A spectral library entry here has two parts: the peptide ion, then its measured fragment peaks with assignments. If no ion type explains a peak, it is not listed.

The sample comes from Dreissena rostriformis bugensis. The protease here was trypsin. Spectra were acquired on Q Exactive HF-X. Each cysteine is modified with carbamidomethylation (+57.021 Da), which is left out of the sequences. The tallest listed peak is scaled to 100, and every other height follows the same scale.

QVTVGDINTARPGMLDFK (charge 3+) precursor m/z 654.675
101.071(11) (a1)
120.081(27) (imm F)
129.102(42) (y1-H2O)
130.086(25) (y1-NH3)
147.113(40) (y1)
173.128(55) (int. VT-CO)
183.113(55) (int. VT-H2O)
200.139(72) (a2)
201.123(21) (int. VT)
210.124(24) (b2-H2O)
211.107(11) (b2-NH3)
228.134(21) (b2)
258.145(7) (int. TVG)
272.125(8) (int. VGD)
276.172(8) (y2-H2O)
294.181(100) (y2)
311.170(15) (b3-H2O)
312.154(22) (b3-NH3)
329.183(7) (b3)
373.170(9) (int. TVGD)
409.208(9) (y3)
514.232(9) (int. PGMLD)
582.288(9) (b6-H2O)
681.869(8) (y12^2)
767.887(18) (y14^2)
807.405(14) (y7)
817.416(11) (y15^2)
825.916(5) (b16-H2O^2)
1135.589(6) (y10)
1249.623(9) (y11)
Confidence: high

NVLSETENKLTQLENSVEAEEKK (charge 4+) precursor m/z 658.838
101.072(5) (imm Q)
102.055(9) (imm E)
129.102(22) (y1-H2O)
130.086(7) (y1-NH3)
147.113(7) (y1)
169.097(15) (int. SV-H2O)
173.129(15) (int. LS-CO)
183.112(4) (int. LS-H2O)
186.124(100) (a2)
187.108(4) (int. SV)
189.087(7) (int. SE-CO)
201.123(15) (int. LS)
214.119(28) (b2)
217.081(6) (int. SE)
230.111(4) (int. TQ)
242.149(4) (int. QL)
275.207(9) (y2)
327.205(6) (b3)
386.244(6) (y3-H2O)
604.327(12) (y5)
733.375(23) (y6)
832.436(11) (y7)
919.468(11) (y8)
1016.498(5) (y9-NH3)
1033.513(15) (y9)
1045.538(7) (y18^2)
1144.556(7) (y10-H2O)
1145.546(10) (y10-NH3)
1162.553(14) (y10)
1275.639(6) (y11)
Confidence: high

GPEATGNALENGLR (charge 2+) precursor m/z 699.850
102.055(13) (imm E)
127.087(37) (a2)
155.081(66) (b2)
175.119(51) (y1)
256.129(12) (a3)
266.115(11) (b3-H2O)
284.124(59) (b3)
298.140(21) (int. PEA)
327.167(16) (a4)
355.160(16) (b4)
459.270(25) (y4)
588.310(23) (y5)
772.431(17) (y7)
886.478(25) (y8)
943.494(100) (y9)
1044.542(86) (y10)
1115.582(52) (y11)
1244.623(19) (y12)
Confidence: high